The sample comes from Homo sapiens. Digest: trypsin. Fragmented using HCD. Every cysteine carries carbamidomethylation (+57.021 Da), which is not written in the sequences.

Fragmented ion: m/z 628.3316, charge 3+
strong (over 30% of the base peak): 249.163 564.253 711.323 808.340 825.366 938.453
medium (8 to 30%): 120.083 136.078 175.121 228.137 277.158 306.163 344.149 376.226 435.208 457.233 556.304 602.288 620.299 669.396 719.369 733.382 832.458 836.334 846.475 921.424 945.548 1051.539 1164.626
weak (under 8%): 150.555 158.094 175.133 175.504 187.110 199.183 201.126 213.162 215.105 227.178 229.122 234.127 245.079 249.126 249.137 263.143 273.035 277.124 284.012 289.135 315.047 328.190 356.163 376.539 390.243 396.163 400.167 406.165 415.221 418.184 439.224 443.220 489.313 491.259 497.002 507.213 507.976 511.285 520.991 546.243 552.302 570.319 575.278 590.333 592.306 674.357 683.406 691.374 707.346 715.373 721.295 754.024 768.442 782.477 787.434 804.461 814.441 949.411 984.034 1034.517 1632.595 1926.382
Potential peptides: {"YLVEDVLLLNFEEMR": "99%"}
Calculated monoisotopic mass: 1881.9546 Da; Share of listed intensity explained: 82%; Cleavages seen: 12 of 14; Observed mass: 1881.973 Da; Stretches of unproven order: Y1-L2, E4-D5
Identified fragments: [(120.083, "immonium F"), (136.078, "immonium Y"), (158.094, "y1-NH3+"), (175.121, "y1+"), (187.110, "int. DV-CO"), (199.183, "int. LL-CO"), (201.126, "int. VE-CO"), (213.162, "int. LV"), (215.105, "int. DV"), (227.178, "int. LL"), (228.137, "int. LN"), (229.122, "int. VE"), (245.079, "int. ED"), (249.126, "int. FE-CO"), (249.163, "a2+"), (277.124, "int. FE"), (277.158, "b2+"), (289.135, "y2-NH3+"), (306.163, "y2+"), (328.190, "int. DVL"), (344.149, "int. VED"), (356.163, "y5++"), (376.226, "b3+"), (406.165, "int. FEE"), (418.184, "y3-NH3+"), (435.208, "y3+"), (443.220, "int. VEDV"), (457.233, "int. LVED"), (546.243, "y4-H2O+"), (564.253, "y4+"), (592.306, "a5+"), (602.288, "b5-H2O+"), (620.299, "b5+"), (691.374, "a6+"), (711.323, "y5+"), (719.369, "b6+"), (804.461, "a7+"), (808.340, "y6-NH3+"), (814.441, "b7-H2O+"), (825.366, "y6+"), (832.458, "b7+"), (921.424, "y7-NH3+"), (938.453, "y7+"), (945.548, "b8+"), (1034.517, "y8-NH3+"), (1051.539, "y8+"), (1164.626, "y9+")]